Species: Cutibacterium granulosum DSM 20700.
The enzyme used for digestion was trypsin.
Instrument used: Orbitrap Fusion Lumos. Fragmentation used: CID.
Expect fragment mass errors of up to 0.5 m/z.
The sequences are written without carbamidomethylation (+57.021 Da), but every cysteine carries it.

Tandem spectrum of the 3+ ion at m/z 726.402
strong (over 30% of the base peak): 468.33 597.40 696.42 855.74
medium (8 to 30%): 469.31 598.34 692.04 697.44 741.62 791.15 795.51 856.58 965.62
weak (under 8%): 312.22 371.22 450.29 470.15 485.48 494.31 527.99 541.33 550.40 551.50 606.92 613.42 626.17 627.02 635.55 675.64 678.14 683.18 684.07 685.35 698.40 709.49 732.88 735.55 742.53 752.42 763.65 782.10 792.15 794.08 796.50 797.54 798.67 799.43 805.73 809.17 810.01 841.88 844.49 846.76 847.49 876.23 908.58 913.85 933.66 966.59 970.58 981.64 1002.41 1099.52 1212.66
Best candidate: RPDTSQLATELGLVVEPPVR
Reliability: very high
Could also be: nothing close
Modified residues: none
Elemental formula: C95H161N27O31
Share of listed intensity explained: 82%
Backbone bonds with an ion: 8 of 19
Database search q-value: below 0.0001
Observed mass: 2176.184 Da
Order not fixed by the main ion series: R1-E10, P18-R20
What each peak is: 371.22 [y3], 450.29 [y4-H2O], 468.33 [y4], 469.31 [y4 iso1], 541.33 [b10-H2O^2+], 550.40 [b10^2+], 597.40 [y5], 598.34 [y5 iso1], 606.92 [b11^2+], 635.55 [b12^2+], 692.04 [b13^2+], 696.42 [y6], 697.44 [y6 iso1], 741.62 [b14^2+], 782.10 [b15-H2O^2+], 791.15 [b15^2+], 795.51 [y7], 796.50 [y7 iso1], 855.74 [b16^2+], 908.58 [y8], 965.62 [y9], 966.59 [y9 iso1], 1212.66 [b11]